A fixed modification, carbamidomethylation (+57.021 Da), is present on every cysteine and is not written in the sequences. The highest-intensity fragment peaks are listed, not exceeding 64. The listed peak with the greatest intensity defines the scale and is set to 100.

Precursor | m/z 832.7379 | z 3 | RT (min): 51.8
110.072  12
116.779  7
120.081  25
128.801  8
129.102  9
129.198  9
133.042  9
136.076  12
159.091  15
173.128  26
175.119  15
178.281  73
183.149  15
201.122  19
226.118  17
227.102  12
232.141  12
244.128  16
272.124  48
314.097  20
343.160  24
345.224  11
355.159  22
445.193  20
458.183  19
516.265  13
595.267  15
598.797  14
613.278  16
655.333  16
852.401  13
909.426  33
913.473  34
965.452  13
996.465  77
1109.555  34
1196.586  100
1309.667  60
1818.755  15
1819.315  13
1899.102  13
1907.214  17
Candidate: DGVADVSIEDSVISLSGD[Dehydrated]HCIIGR
Probability: 85%
PTMs: dehydration on D18
Formula: C104H170N30O39S
Calculated monoisotopic mass: 2495.1962 Da
Protein's organism: Homo sapiens
Measured neutral mass: 2495.192 Da
Stretches of unproven order: D1-V3, V6-V12, D18-I21
Ions assigned: 110.072 H immonium, 133.042 C(cam) immonium, 173.128 internal SI-CO, 175.119 y1, 201.122 internal SI, 232.141 y2, 244.128 a3, 272.124 b3, 343.160 b4, 345.224 y3, 355.159 internal LSGD[Dehydrated], 445.193 internal SIED, 458.183 b5, 598.797 y11^2, 655.333 y12^2, 852.401 y7, 909.426 y8, 996.465 y9, 1109.555 y10, 1196.586 y11, 1309.667 y12

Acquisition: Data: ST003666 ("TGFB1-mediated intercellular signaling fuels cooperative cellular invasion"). Organism of origin: Homo sapiens. The study asks how leader and follower cell subpopulations, isolated from a collectively invading cancer cell population by image-guided selection (SaGA), communicate during cooperative invasion. Conditioned media from the two subpopulations were compared by label-free proteomics to define differences in their secreted proteins. Recorded for this sample: material: conditioned medium; strain: leader subpopulation. Digestion enzyme: trypsin. Tandem mass spectra were obtained on Thermo Orbitrap Fusion Lumos Tribrid by means of HCD fragmentation.